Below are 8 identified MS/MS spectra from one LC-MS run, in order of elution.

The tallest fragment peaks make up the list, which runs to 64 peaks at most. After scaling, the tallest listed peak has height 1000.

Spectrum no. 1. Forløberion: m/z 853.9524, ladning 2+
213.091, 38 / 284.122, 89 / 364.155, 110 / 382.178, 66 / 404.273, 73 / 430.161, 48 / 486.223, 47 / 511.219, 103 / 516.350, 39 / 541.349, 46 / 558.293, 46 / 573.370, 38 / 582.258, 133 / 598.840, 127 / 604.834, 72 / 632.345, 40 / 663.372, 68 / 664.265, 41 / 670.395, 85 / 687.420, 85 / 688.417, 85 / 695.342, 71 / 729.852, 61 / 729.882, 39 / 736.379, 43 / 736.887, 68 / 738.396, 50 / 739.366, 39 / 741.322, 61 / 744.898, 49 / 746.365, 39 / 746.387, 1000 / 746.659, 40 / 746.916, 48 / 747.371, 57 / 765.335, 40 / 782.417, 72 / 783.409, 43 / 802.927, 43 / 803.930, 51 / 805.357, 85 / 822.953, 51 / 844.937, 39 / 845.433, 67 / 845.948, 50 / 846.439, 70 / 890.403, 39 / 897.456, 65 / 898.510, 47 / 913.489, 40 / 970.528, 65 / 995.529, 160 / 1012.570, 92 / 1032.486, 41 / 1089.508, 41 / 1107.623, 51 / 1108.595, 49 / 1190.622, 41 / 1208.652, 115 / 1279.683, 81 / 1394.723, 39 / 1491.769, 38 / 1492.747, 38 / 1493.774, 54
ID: FAYEAIVNEEIRPR
How sure: 99%
PTMs: none
Formula: C77H119N21O23
Measured neutral mass: 1705.890 Da
Fragment annotation:
| m/z | ion |
|---|---|
| 364.155 | internal AYE |
| 382.178 | b3 |
| 486.223 | internal NEEI |
| 511.219 | b4 |
| 582.258 | b5 |
| 598.840 | y10 2+ |
| 663.372 | y11 2+ |
| 670.395 | y5 |
| 695.342 | b6 |
| 736.379 | y12-NH3 2+ |
| 736.887 | y12-NH3 2+ iso1 |
| 744.898 | y12 2+ |
| 782.417 | y6-NH3 |
| 844.937 | precursor-H2O 2+ |
| 845.433 | precursor-NH3 2+ |
| 913.489 | y7 |
| 995.529 | y8-NH3 |
| 1012.570 | y8 |
| 1107.623 | y9-H2O |

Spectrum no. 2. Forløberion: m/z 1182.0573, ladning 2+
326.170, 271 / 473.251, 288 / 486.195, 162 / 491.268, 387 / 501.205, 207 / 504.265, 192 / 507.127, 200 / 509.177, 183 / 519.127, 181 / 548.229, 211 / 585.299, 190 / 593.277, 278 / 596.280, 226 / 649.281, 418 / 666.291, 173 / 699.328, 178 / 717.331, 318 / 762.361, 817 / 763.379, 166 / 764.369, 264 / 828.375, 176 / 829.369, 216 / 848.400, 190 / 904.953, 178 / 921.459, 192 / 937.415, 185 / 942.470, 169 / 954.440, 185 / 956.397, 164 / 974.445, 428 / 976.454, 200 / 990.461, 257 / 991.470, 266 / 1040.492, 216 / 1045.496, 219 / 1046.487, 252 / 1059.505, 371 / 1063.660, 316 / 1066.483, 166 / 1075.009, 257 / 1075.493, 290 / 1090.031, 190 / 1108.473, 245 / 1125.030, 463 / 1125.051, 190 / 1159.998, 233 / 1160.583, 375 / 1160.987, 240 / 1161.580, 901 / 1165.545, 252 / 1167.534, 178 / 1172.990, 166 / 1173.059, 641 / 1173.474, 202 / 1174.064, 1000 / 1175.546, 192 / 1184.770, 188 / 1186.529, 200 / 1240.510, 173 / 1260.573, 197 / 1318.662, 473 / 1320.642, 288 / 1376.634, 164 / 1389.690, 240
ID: LTAESTNEQASAGLDLLTDEER
How sure: 90%
PTMs: none
Formula: C96H159N27O42
Measured neutral mass: 2362.100 Da
Fragment annotation:
| m/z | ion |
|---|---|
| 548.229 | y4 |
| 585.299 | b6-H2O |
| 649.281 | y5 |
| 699.328 | b7-H2O |
| 717.331 | b7 |
| 762.361 | y6 |
| 828.375 | b8-H2O |
| 829.369 | b8-NH3 |
| 974.445 | b9 |
| 990.461 | y8 |
| 991.470 | y8 iso1 |
| 1045.496 | b10 |
| 1066.483 | y20-NH3 2+ |
| 1075.009 | y20 2+ |
| 1160.583 | y10 |
| 1173.059 | precursor-H2O 2+ |
| 1186.529 | b12-NH3 |
| 1260.573 | b13 |
| 1318.662 | y12 |
| 1389.690 | y13 |

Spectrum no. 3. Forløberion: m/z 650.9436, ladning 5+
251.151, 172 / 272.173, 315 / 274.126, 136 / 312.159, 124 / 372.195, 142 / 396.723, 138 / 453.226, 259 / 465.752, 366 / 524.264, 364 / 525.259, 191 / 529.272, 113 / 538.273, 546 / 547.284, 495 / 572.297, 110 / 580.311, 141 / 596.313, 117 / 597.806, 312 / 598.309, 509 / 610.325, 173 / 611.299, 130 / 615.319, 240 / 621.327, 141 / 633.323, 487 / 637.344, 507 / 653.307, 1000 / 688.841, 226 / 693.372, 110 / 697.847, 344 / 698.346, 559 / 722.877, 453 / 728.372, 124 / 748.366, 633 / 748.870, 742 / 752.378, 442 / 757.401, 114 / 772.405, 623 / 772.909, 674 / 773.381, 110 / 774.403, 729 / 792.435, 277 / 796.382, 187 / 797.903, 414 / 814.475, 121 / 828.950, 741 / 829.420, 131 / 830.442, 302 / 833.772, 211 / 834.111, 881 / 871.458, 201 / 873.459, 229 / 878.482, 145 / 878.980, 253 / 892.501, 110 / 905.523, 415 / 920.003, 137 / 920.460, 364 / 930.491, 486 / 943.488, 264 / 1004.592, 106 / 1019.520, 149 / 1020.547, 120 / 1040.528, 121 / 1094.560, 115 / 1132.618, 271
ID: HLMAAEVPNLRPDVLVTEATYGVHVHEPR
How sure: 99%
PTMs: none
Formula: C144H228N42O42S
Measured neutral mass: 3249.682 Da
Fragment annotation:
| m/z | ion |
|---|---|
| 251.151 | b2 |
| 272.173 | y2 |
| 453.226 | b4 |
| 465.752 | y8 2+ |
| 524.264 | b5 |
| 538.273 | y4 |
| 547.284 | y9 2+ |
| 597.806 | y10 2+ |
| 633.323 | y11 2+ |
| 637.344 | y5 |
| 653.307 | b6 |
| 688.841 | y12-H2O 2+ |
| 693.372 | internal PNLRPD |
| 697.847 | y12 2+ |
| 698.346 | y12 2+ iso1 |
| 722.877 | b13 2+ |
| 748.366 | y13 2+ |
| 748.870 | y13 2+ iso1 |
| 752.378 | b7 |
| 772.405 | b14 2+ |
| 772.909 | b14 2+ iso1 |
| 774.403 | y6 |
| 797.903 | y14 2+ |
| 828.950 | b15 2+ |
| 833.772 | y22 3+ |
| 873.459 | y7 |
| 878.482 | b16 2+ |
| 878.980 | b16 2+ iso1 |
| 920.003 | b17-H2O 2+ |
| 930.491 | y8 |
| 1020.547 | b19-NH3 2+ |

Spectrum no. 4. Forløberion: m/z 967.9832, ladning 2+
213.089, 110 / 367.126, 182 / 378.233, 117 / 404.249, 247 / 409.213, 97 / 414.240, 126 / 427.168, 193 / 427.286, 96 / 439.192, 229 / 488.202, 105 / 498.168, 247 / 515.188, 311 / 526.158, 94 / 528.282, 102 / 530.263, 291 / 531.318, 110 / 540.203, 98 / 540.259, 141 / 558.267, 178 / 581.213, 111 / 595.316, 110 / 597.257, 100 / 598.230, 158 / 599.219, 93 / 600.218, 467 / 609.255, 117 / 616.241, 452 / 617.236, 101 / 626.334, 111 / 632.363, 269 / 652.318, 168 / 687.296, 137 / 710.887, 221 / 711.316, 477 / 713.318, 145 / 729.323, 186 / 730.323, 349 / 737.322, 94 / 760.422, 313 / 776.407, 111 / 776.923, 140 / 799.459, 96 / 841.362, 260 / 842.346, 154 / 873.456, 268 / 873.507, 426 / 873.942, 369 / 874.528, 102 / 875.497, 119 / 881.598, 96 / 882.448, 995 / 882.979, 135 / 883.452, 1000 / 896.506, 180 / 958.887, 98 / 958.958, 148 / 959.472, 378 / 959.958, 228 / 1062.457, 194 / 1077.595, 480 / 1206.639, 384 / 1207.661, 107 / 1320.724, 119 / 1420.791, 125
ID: GNPDMTLEGFIQEVEKK
How sure: 99%
PTMs: none
Formula: C84H135N21O29S
Measured neutral mass: 1933.952 Da
Fragment annotation:
| m/z | ion |
|---|---|
| 213.089 | internal PD |
| 367.126 | b4-NH3 |
| 404.249 | y3 |
| 498.168 | b5-NH3 |
| 515.188 | b5 |
| 595.316 | y10-NH3 2+ |
| 598.230 | b6-H2O |
| 599.219 | b6-NH3 |
| 616.241 | b6 |
| 632.363 | y5 |
| 710.887 | y12 2+ |
| 711.316 | b7-H2O |
| 729.323 | b7 |
| 760.422 | y6 |
| 776.407 | y13 2+ |
| 873.507 | y7 |
| 873.942 | y15-NH3 2+ |
| 882.448 | y15 2+ |
| 959.472 | precursor-NH3 2+ |
| 1062.457 | b10 |
| 1077.595 | y9 |
| 1206.639 | y10 |

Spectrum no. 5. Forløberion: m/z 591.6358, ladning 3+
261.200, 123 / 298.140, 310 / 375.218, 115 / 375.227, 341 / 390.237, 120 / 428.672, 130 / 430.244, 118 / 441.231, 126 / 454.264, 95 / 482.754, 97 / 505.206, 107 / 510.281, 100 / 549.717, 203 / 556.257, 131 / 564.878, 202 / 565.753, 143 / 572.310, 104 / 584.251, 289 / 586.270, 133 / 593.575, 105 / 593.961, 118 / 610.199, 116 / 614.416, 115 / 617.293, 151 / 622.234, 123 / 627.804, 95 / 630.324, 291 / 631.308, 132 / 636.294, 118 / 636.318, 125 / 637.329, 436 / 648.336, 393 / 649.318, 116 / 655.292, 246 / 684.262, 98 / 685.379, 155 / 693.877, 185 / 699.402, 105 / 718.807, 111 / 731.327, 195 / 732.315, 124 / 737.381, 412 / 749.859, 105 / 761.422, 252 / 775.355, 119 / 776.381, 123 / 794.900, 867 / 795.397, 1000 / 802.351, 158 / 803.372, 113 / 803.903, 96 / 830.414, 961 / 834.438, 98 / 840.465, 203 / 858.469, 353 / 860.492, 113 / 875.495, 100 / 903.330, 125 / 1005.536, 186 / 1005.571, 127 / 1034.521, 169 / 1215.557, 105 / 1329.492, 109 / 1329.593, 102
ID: LADSIMHFPTWVDLK
How sure: 90%
PTMs: none
Formula: C83H125N19O22S
Measured neutral mass: 1771.886 Da
Fragment annotation:
| m/z | ion |
|---|---|
| 375.227 | y3 |
| 631.308 | b6 |
| 637.329 | y10 2+ |
| 693.877 | y11 2+ |
| 737.381 | y12 2+ |
| 761.422 | y6 |
| 794.900 | y13 2+ |
| 795.397 | y13 2+ iso1 |
| 830.414 | y14 2+ |
| 840.465 | y7-H2O |
| 858.469 | y7 |
| 1005.536 | y8 |

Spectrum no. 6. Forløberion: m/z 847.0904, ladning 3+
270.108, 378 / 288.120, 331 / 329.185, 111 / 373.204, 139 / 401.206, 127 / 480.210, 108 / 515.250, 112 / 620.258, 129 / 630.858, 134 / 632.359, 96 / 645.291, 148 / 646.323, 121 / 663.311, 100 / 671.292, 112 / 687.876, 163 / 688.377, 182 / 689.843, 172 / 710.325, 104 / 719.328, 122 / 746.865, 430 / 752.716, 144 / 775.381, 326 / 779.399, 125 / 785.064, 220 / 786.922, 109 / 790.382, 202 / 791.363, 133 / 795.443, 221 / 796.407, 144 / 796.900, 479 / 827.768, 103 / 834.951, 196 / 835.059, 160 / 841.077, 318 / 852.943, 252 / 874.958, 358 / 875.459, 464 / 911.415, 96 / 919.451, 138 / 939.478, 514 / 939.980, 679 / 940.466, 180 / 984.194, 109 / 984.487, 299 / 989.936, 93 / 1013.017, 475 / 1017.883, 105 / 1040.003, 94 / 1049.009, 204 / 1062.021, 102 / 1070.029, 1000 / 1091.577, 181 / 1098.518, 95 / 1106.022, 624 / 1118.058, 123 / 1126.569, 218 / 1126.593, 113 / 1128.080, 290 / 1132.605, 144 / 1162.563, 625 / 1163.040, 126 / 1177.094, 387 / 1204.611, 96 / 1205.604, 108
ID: GETLNFEC(+57.02)TLNKPFDDIVWLK
How sure: 90%
PTMs: carbamidomethylation on C8
Formula: C116H175N27O35S
Measured neutral mass: 2538.249 Da
Fragment annotation:
| m/z | ion |
|---|---|
| 270.108 | b3-H2O |
| 288.120 | b3 |
| 329.185 | internal TLN |
| 401.206 | b4 |
| 515.250 | b5 |
| 630.858 | y10 2+ |
| 645.291 | b6-NH3 |
| 687.876 | y11 2+ |
| 688.377 | y11 2+ iso1 |
| 791.363 | b7 |
| 841.077 | precursor-H2O 3+ |
| 874.958 | y14 2+ |
| 875.459 | y14 2+ iso1 |
| 939.478 | y15 2+ |
| 939.980 | y15 2+ iso1 |
| 1013.017 | y16 2+ |
| 1070.029 | y17 2+ |
| 1118.058 | y18-NH3 2+ |
| 1126.569 | y18 2+ |
| 1132.605 | y9 |
| 1177.094 | y19 2+ |

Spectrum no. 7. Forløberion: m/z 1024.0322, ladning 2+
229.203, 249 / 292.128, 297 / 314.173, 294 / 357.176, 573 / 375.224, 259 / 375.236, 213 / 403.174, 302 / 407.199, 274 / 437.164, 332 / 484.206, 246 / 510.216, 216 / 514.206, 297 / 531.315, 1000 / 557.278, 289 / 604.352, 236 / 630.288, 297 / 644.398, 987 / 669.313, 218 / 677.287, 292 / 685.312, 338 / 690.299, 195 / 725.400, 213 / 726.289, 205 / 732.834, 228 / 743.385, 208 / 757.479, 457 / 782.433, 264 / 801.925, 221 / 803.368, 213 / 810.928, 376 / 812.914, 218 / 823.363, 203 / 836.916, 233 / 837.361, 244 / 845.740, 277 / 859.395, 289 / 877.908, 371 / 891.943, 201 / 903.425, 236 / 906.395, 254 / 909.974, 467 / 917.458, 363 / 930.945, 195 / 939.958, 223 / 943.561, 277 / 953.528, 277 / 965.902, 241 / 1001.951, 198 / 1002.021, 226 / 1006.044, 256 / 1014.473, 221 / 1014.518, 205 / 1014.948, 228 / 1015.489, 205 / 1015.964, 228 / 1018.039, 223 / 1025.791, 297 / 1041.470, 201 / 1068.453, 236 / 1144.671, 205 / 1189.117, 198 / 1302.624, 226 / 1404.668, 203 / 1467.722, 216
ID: DIQAQEGYQAWIIGVVEK
How sure: 90%
PTMs: none
Formula: C93H143N23O29
Measured neutral mass: 2046.050 Da
Fragment annotation:
| m/z | ion |
|---|---|
| 357.176 | b3 |
| 375.224 | y3 |
| 531.315 | y5 |
| 644.398 | y6 |
| 685.312 | b6 |
| 757.479 | y7 |
| 909.974 | y16 2+ |
| 943.561 | y8 |

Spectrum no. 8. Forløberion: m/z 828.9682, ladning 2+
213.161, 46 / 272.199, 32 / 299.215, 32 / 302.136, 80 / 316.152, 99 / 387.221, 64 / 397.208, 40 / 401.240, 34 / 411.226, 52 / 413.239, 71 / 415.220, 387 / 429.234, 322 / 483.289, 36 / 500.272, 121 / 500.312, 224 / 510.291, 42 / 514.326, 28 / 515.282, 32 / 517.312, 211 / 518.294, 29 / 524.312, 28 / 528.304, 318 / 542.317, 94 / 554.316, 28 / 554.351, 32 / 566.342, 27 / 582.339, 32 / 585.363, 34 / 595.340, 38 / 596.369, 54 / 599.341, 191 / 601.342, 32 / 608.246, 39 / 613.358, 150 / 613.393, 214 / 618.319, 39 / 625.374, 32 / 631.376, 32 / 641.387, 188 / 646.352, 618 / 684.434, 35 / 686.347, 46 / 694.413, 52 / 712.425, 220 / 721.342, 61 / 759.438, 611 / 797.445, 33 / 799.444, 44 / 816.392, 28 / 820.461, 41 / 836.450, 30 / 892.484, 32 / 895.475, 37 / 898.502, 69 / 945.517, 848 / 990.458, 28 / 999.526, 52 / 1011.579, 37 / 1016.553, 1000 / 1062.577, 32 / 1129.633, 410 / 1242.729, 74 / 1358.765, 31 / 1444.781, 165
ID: LVSDLLAWIEQTIR
How sure: 99%
PTMs: none
Formula: C76H125N19O22
Measured neutral mass: 1655.922 Da
Fragment annotation:
| m/z | ion |
|---|---|
| 213.161 | b2 |
| 272.199 | a3 |
| 302.136 | internal VSD |
| 316.152 | internal SDL |
| 387.221 | a4 |
| 397.208 | b4-H2O |
| 413.239 | internal DLLA |
| 415.220 | b4 |
| 429.234 | internal SDLL |
| 500.272 | y8-NH3 2+ |
| 500.312 | a5 |
| 510.291 | b5-H2O |
| 517.312 | y4 |
| 528.304 | b5 |
| 613.393 | a6 |
| 641.387 | b6 |
| 646.352 | y5 |
| 684.434 | a7 |
| 694.413 | b7-H2O |
| 712.425 | b7 |
| 759.438 | y6 |
| 820.461 | precursor-NH3 2+ |
| 898.502 | b8 |
| 945.517 | y7 |
| 999.526 | y8-NH3 |
| 1016.553 | y8 |
| 1129.633 | y9 |
| 1242.729 | y10 |
| 1444.781 | y12 |

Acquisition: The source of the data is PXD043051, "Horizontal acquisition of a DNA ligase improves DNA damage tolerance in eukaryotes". The sample is from Adineta vaga. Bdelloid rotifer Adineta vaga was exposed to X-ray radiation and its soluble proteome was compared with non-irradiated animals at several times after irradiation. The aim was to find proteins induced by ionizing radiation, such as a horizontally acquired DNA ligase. Cleavage enzyme: trypsin. MS instrument: timsTOF Pro.